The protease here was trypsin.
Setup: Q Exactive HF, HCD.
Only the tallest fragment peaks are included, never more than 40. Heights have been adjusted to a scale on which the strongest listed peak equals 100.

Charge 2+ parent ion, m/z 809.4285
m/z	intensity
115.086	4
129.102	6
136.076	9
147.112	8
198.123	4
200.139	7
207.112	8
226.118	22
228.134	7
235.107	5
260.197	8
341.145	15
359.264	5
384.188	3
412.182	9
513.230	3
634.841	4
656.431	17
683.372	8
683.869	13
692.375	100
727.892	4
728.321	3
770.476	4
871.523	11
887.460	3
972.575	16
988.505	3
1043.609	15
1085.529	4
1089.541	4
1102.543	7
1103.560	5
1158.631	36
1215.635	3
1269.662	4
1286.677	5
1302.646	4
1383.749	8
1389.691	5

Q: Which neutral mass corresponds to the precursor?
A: 1616.842 Da, the result of (m/z minus 1.00728) times 2.

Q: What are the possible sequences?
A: YAPQDATTNPSLVLK [99%]

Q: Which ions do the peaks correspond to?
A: 129.102 -> y_1-H2O; 136.076 -> immonium Y; 147.112 -> y_1; 198.123 -> int PQ-CO; 207.112 -> a_2; 226.118 -> int PQ; 235.107 -> b_2; 260.197 -> y_2; 341.145 -> int PQD; 359.264 -> y_3; 412.182 -> int APQD; 513.230 -> int PQDAT; 634.841 -> y_12-H2O^2+; 656.431 -> y_6; 683.372 -> y_13-H2O^2+; 683.869 -> y_13-NH3^2+; 692.375 -> y_13^2+; 727.892 -> y_14^2+; 770.476 -> y_7; 871.523 -> y_8; 972.575 -> y_9; 1043.609 -> y_10; 1158.631 -> y_11; 1269.662 -> y_12-NH3; 1383.749 -> y_13

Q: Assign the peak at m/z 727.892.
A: The ion y_14^2+ gives the peak at m/z 727.892; it corresponds to the last 14 residues (APQDATTNPSLVLK), charge 2+.

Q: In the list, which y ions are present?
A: y1, y2, y3, y6, y7, y8, y9, y10, y11, y13 and y14.